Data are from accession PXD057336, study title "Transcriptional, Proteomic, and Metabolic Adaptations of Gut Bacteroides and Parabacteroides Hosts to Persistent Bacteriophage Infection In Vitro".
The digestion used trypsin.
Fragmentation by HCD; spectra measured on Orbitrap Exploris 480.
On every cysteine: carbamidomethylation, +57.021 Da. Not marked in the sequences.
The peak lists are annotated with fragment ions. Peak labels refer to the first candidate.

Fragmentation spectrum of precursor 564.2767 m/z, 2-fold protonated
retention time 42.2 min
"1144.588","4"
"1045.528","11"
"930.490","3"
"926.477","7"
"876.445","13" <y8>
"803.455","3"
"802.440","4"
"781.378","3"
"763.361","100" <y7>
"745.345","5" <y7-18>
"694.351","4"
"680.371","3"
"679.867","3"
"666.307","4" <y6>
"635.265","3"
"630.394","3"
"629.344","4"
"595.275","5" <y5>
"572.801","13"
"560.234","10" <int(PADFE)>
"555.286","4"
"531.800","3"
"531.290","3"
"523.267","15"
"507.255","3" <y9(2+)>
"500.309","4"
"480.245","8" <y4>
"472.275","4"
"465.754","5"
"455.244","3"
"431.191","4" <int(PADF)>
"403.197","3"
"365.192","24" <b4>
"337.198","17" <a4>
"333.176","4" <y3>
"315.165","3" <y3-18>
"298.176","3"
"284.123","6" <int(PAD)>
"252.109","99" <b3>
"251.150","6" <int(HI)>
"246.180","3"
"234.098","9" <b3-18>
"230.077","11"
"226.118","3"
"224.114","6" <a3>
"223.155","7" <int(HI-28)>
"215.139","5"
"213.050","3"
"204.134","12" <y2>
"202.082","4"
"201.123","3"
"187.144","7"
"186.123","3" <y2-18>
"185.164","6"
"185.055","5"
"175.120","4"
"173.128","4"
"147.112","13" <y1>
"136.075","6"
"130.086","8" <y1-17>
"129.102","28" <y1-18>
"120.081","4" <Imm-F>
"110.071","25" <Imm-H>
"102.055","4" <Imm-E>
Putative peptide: GGHIPADFEGK - 99%
Modifications: none
Molecular formula: C50H74N14O16
Neutral mass: 1126.539 Da